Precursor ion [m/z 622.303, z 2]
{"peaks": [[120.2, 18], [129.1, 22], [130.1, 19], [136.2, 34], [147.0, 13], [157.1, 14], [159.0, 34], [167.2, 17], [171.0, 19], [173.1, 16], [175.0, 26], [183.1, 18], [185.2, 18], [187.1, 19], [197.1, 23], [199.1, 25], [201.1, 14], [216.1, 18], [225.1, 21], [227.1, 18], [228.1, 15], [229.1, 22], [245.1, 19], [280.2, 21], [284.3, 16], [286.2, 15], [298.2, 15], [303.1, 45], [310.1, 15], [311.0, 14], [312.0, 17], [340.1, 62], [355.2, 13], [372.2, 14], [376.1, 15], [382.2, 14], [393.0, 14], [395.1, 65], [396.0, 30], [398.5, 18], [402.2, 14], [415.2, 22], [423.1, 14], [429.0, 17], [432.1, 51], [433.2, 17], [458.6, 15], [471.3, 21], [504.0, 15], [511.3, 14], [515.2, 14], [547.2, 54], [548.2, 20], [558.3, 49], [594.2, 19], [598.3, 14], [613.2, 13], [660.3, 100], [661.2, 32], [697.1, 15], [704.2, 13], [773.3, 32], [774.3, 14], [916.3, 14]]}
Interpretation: [Ammonia-loss]-QLDMILDEQR 99%
Formula: C52H86N14O19S
Theoretical neutral mass: 1242.5914 Da
Matched intensity: 37%
Bonds covered: 8 of 9
Taxon: Rattus norvegicus
Order not fixed by the main ion series: Q1-L2
Peak labels: 175.0 y1; 303.1 y2; 432.1 y3; 547.2 y4; 660.3 y5; 773.3 y6; 225.1 b2; 340.1 b3; 157.1 y1-18; 197.1 a2; 312.0 a3; 613.2 precursor-18(2+); 433.2 y3 M+1; 548.2 y4 M+1; 661.2 y5 M+1; 774.3 y6 M+1

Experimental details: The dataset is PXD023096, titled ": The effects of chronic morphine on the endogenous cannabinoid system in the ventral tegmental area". The origin of the sample is Rattus norvegicus. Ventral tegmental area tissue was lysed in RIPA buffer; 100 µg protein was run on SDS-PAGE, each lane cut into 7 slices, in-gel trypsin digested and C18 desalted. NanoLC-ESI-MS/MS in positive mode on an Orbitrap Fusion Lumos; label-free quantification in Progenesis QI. Recorded for this sample: strain: Sprague Dawley; material: ventral tegmental area tissue; extract: RIPA lysate, SDS-PAGE in-gel trypsin digest. Spectra from Orbitrap Fusion Lumos. Fragment tolerance: 0.5 m/z.